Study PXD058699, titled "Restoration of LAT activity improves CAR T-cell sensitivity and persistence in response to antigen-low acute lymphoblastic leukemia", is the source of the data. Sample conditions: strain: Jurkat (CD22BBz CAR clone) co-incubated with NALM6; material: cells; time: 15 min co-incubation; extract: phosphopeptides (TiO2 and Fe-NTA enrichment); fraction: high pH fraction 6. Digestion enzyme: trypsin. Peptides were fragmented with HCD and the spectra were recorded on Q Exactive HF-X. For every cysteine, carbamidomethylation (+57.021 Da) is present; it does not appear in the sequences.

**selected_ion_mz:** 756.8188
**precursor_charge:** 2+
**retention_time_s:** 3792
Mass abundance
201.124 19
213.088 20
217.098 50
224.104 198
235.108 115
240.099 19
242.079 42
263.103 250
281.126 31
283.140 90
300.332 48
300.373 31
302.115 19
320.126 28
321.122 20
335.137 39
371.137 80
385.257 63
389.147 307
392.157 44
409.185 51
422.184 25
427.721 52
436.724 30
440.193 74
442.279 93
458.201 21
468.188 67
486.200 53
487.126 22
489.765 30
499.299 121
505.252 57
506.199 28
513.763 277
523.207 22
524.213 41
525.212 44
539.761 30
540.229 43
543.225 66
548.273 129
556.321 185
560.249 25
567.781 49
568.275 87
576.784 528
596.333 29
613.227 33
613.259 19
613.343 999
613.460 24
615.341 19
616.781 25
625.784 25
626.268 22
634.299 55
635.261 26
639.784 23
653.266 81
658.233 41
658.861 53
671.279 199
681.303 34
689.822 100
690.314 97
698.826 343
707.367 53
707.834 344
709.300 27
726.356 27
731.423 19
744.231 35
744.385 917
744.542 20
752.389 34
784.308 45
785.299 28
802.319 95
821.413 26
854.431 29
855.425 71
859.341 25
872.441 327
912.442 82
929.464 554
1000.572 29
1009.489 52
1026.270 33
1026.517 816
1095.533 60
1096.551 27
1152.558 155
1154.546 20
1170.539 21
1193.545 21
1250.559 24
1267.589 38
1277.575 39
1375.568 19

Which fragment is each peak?
- 235.11: a2
- 263.10: b2
- 283.14: int(PGQ)
- 302.12: b3-H2O
- 320.13: b3
- 385.26: y3
- 389.15: b4-H3PO4
- 436.72: y9++
- 442.28: y4
- 486.20: b5-H3PO4
- 487.13: b4
- 499.30: y5
- 505.25: y11-NH3++
- 513.76: y11++
- 543.23: b6-H3PO4
- 548.27: y12-H3PO4++
- 556.32: y6
- 576.78: y13-H3PO4++
- 613.34: y7
- 634.30: y14-H3PO4++
- 671.28: b7-H3PO4
- 707.83: precursor-H3PO4++
- 744.39: y8
- 802.32: b8-H3PO4
- 859.34: b9-H3PO4
- 872.44: y9
- 912.44: y10-NH3
- 929.46: y10
- 1009.49: y11-NH3
- 1026.52: y11
- 1095.53: y12-H3PO4
- 1152.56: y13-H3PO4
- 1267.59: y14-H3PO4

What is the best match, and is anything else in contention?
FDGS(ph)PGQMGGGGPLR (secure)

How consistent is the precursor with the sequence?
Calculated m/z: 756.8187; error: +0.1 ppm.

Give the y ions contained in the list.
y3, y4, y5, y6, y7, y8, y9, y10 and y11.

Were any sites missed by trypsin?
No site was missed.

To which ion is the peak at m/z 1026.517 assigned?
m/z 1026.517 is y11: the last 11 residues (PGQMGGGGPLR), charge 1+.